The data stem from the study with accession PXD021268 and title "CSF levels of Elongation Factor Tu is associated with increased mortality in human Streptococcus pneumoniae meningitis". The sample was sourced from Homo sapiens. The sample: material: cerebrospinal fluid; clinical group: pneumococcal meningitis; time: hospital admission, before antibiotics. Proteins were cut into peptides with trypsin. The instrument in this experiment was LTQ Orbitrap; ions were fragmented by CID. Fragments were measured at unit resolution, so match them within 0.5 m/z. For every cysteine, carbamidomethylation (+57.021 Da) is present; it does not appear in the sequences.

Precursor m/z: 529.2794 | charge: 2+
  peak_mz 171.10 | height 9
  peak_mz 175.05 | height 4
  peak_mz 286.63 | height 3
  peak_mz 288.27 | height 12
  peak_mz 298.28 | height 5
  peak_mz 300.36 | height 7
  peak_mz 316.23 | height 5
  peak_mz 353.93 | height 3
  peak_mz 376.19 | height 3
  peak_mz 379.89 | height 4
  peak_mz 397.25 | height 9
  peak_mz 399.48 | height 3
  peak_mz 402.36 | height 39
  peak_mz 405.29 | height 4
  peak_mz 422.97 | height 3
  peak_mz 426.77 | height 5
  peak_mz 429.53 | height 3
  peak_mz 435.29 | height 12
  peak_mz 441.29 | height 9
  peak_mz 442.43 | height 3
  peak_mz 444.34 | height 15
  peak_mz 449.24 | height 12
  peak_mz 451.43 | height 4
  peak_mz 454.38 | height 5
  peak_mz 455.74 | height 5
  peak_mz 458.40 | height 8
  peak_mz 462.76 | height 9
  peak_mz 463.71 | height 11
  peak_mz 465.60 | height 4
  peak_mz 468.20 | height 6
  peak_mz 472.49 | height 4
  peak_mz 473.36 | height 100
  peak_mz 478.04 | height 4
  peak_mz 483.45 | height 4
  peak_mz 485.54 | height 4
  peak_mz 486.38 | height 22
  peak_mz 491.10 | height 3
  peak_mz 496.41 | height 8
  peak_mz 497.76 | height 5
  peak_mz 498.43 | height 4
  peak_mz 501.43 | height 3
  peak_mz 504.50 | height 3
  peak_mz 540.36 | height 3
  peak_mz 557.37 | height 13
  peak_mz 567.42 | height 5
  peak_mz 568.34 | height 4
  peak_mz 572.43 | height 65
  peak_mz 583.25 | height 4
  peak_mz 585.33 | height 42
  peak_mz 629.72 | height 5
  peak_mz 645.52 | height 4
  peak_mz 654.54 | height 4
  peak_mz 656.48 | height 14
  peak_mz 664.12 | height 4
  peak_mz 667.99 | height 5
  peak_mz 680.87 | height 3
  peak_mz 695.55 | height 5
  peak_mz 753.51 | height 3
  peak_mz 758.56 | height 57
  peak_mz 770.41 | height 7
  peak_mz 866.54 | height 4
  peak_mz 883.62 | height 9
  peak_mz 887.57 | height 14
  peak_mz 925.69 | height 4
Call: ADLGEAGRLR (strong, 95%)
Precursor error: -22.1 ppm
Cleavages seen: 6 of 9
Source protein: Wings apart-like protein homolog (WAPL, Q7Z5K2)
Termini: one end was not made by the enzyme
Order not shown by the fragments: A1-L3, G4-E5
Labelled peaks:
  peak_mz 171.10 | height 9 | ion unassigned
  peak_mz 175.05 | height 4 | ion unassigned
  peak_mz 286.63 | height 3 | ion unassigned
  peak_mz 288.27 | height 12 | ion y2
  peak_mz 298.28 | height 5 | ion unassigned
  peak_mz 300.36 | height 7 | ion b3
  peak_mz 316.23 | height 5 | ion unassigned
  peak_mz 353.93 | height 3 | ion unassigned
  peak_mz 376.19 | height 3 | ion unassigned
  peak_mz 379.89 | height 4 | ion unassigned
  peak_mz 397.25 | height 9 | ion unassigned
  peak_mz 399.48 | height 3 | ion unassigned
  peak_mz 402.36 | height 39 | ion unassigned
  peak_mz 405.29 | height 4 | ion unassigned
  peak_mz 422.97 | height 3 | ion unassigned
  peak_mz 426.77 | height 5 | ion unassigned
  peak_mz 429.53 | height 3 | ion unassigned
  peak_mz 435.29 | height 12 | ion unassigned
  peak_mz 441.29 | height 9 | ion unassigned
  peak_mz 442.43 | height 3 | ion unassigned
  peak_mz 444.34 | height 15 | ion y3
  peak_mz 449.24 | height 12 | ion unassigned
  peak_mz 451.43 | height 4 | ion unassigned
  peak_mz 454.38 | height 5 | ion unassigned
  peak_mz 455.74 | height 5 | ion unassigned
  peak_mz 458.40 | height 8 | ion unassigned
  peak_mz 462.76 | height 9 | ion unassigned
  peak_mz 463.71 | height 11 | ion unassigned
  peak_mz 465.60 | height 4 | ion unassigned
  peak_mz 468.20 | height 6 | ion unassigned
  peak_mz 472.49 | height 4 | ion unassigned
  peak_mz 473.36 | height 100 | ion unassigned
  peak_mz 478.04 | height 4 | ion unassigned
  peak_mz 483.45 | height 4 | ion y4-H2O
  peak_mz 485.54 | height 4 | ion unassigned
  peak_mz 486.38 | height 22 | ion b5
  peak_mz 491.10 | height 3 | ion unassigned
  peak_mz 496.41 | height 8 | ion unassigned
  peak_mz 497.76 | height 5 | ion unassigned
  peak_mz 498.43 | height 4 | ion unassigned
  peak_mz 501.43 | height 3 | ion y4
  peak_mz 504.50 | height 3 | ion unassigned
  peak_mz 540.36 | height 3 | ion unassigned
  peak_mz 557.37 | height 13 | ion b6
  peak_mz 567.42 | height 5 | ion unassigned
  peak_mz 568.34 | height 4 | ion unassigned
  peak_mz 572.43 | height 65 | ion y5
  peak_mz 583.25 | height 4 | ion unassigned
  peak_mz 585.33 | height 42 | ion unassigned
  peak_mz 629.72 | height 5 | ion unassigned
  peak_mz 645.52 | height 4 | ion unassigned
  peak_mz 654.54 | height 4 | ion unassigned
  peak_mz 656.48 | height 14 | ion unassigned
  peak_mz 664.12 | height 4 | ion unassigned
  peak_mz 667.99 | height 5 | ion unassigned
  peak_mz 680.87 | height 3 | ion unassigned
  peak_mz 695.55 | height 5 | ion unassigned
  peak_mz 753.51 | height 3 | ion b8-NH3
  peak_mz 758.56 | height 57 | ion y7
  peak_mz 770.41 | height 7 | ion b8
  peak_mz 866.54 | height 4 | ion b9-NH3
  peak_mz 883.62 | height 9 | ion b9
  peak_mz 887.57 | height 14 | ion unassigned
  peak_mz 925.69 | height 4 | ion unassigned